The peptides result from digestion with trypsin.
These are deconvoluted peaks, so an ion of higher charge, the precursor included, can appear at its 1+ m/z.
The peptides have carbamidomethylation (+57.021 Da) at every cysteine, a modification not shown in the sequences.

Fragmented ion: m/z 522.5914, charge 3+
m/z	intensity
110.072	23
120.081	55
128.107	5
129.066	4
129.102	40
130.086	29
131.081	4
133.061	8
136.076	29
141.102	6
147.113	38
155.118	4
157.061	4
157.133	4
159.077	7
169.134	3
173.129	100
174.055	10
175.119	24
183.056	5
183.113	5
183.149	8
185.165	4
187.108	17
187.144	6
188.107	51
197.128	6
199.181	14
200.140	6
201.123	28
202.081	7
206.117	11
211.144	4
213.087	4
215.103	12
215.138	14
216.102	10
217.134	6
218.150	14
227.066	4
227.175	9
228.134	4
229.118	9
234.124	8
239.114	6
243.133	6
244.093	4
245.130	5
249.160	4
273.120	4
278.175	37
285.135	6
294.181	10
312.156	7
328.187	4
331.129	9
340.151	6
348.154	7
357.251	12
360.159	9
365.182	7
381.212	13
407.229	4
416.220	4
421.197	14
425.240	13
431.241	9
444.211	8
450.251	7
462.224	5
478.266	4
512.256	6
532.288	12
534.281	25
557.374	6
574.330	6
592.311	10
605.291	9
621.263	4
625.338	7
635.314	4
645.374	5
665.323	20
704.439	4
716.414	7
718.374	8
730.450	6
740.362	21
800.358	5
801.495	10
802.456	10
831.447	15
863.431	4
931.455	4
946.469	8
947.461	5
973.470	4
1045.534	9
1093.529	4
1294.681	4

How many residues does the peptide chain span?
Number of residues: 14.

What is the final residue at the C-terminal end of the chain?
Lysine, written K.

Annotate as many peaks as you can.
y1+ +K: 147.113
y2+ +F: 294.181
y3+ +H: 431.241
y4+ +T: 532.288
y5+ +I: 645.374
y6+ +A: 716.414
y7+ +D: 831.447
y7++: 416.220
y8+ +D: 946.469
y9+ +F: 1093.529
b2+ +SL: 201.123
y1-H2O+: 129.102
y1-NH3+: 130.086
b2-H2O+: 183.113
a2+: 173.129
internal-ASN: 273.120
Imm-H: 110.072
Imm-F: 120.081

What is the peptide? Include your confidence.
SLASNFDDAITHFK
How sure: very high
Competing matches: none

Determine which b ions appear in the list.
b2.

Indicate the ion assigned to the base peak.
m/z 173.129 represents a2+, namely the first 2 residues (SL), charge 1+, minus CO.